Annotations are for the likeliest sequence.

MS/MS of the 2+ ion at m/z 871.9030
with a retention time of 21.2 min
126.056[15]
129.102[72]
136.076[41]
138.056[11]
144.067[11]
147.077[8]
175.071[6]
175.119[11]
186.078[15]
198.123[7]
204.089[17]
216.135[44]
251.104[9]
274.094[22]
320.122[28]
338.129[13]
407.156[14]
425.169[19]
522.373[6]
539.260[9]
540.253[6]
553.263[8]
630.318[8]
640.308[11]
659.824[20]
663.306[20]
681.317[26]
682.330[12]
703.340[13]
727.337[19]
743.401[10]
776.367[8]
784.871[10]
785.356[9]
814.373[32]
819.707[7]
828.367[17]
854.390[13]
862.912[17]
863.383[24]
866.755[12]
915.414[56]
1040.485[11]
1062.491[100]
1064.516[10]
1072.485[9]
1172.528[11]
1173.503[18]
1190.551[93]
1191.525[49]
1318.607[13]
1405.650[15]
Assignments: 175.119 is y1; 539.260 is y4; 640.308 is y5; 727.337 is y6; 814.373 is y7; 915.414 is y8; 1062.491 is y9; 1190.551 is y10; 659.824 is y11 2+; 1405.650 is y12; 703.340 is y12 2+; 784.871 is y13 2+; 175.071 is b2; 338.129 is b3; 425.169 is b4; 553.263 is b5; 681.317 is b6; 1172.528 is y10-H2O; 1173.503 is y10-NH3; 776.367 is y13-NH3 2+; 320.122 is b3-H2O; 407.156 is b4-H2O; 663.306 is b6-H2O; 147.077 is a2; 862.912 is precursor-H2O 2+; 863.383 is precursor-NH3 2+; 198.123 is int. SK-H2O; 216.135 is int. SK; 251.104 is int. SY; 136.076 is Y immonium
Call: SSYSKQFTSSTSYNR (99%)
Formula: C74H111N21O28; Monoisotopic mass: 1741.7907 Da; Cleavages seen: 11 of 14; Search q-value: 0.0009; Observed mass: 1741.791 Da

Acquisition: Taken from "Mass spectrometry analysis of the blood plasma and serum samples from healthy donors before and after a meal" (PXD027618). Sampled organism(s): Homo sapiens. Sample conditions: material: blood serum; clinical group: healthy; extract: endogenous peptides (below 10 kDa ultrafiltrate, C18 desalted). Protease digestion: not performed. Instrument of acquisition: Q Exactive HF.